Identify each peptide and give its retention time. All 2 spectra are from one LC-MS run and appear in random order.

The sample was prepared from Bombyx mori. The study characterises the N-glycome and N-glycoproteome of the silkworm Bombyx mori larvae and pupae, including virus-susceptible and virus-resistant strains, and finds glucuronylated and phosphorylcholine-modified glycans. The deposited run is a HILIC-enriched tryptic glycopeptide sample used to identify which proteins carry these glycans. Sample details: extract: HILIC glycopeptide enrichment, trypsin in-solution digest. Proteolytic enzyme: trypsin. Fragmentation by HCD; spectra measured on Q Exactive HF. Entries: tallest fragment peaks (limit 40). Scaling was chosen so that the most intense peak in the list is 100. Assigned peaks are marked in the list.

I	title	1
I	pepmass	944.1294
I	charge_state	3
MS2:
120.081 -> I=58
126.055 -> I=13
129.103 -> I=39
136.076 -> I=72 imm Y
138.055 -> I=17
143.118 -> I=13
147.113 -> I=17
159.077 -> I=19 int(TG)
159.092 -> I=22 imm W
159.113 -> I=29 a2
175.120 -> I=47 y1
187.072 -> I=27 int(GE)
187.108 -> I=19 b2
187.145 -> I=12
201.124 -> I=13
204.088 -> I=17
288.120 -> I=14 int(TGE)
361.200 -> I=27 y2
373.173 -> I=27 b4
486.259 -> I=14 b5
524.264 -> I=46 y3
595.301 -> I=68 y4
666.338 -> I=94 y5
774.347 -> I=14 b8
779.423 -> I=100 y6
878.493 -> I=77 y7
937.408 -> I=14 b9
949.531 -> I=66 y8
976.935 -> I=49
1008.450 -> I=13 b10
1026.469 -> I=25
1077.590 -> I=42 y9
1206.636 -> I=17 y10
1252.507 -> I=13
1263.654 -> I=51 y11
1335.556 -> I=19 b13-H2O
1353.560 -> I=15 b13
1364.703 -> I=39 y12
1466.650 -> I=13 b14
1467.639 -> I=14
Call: SVGEIGC(cam)AYADETLTGEQAVLAAYWR (confident, 99%)
RT (min): 196.0

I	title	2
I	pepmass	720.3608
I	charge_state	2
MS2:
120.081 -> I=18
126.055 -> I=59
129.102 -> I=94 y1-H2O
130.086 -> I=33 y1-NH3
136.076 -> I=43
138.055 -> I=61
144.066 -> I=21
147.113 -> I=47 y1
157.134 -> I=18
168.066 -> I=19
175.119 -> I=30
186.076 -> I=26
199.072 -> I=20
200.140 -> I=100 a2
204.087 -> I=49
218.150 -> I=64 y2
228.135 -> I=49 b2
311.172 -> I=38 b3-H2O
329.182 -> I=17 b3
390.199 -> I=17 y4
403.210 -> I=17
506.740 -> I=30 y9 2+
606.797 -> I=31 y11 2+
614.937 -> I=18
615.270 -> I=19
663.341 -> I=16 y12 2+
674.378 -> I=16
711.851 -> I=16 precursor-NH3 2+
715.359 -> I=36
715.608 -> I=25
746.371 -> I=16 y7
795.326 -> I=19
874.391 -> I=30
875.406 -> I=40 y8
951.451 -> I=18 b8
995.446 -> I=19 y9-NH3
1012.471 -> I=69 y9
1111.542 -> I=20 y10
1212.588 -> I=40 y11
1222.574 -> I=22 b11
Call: NITVHEQEVGDAK (confident, 99%)
RT (min): 48.6